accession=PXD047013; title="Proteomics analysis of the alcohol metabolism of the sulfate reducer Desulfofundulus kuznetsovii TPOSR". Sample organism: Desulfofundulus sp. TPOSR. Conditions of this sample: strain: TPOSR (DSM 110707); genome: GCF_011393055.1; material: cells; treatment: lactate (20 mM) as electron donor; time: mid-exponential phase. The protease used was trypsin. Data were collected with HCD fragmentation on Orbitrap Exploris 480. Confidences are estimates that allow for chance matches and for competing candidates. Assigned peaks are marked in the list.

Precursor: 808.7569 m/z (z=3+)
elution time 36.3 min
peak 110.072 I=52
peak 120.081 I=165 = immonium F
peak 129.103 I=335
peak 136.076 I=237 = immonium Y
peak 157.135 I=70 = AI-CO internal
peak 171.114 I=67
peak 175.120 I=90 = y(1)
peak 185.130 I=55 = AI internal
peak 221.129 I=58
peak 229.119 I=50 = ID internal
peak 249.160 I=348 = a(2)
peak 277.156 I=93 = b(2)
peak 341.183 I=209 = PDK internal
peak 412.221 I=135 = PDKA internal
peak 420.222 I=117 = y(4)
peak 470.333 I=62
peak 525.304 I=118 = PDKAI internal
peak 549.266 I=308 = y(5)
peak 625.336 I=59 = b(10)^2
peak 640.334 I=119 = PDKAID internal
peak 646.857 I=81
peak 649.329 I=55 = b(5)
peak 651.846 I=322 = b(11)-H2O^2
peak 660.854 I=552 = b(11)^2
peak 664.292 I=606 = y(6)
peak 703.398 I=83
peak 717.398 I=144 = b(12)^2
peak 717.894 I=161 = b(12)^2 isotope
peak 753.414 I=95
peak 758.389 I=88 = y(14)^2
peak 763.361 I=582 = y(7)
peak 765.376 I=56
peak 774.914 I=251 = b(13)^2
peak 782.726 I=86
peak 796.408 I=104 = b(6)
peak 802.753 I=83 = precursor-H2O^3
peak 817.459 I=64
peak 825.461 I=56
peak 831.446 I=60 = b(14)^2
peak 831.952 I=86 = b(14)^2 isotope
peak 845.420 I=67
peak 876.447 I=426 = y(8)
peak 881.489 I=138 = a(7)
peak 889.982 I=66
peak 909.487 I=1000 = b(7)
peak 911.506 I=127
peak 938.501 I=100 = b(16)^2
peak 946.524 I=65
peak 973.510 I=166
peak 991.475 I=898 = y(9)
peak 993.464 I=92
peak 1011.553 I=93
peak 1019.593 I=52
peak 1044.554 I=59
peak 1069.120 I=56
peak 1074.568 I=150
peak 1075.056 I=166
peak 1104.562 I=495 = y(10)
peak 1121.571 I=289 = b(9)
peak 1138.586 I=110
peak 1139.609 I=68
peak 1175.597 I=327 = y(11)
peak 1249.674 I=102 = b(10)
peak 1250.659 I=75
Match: YITDRFLPDKAIDLVDEASSR
Estimated probability: 99%
Modifications: none; Chemical formula: C107H170N28O36; Matched intensity: 78%; Backbone bonds with an ion: 14 of 20; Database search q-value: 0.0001; Measured neutral mass: 2423.249 Da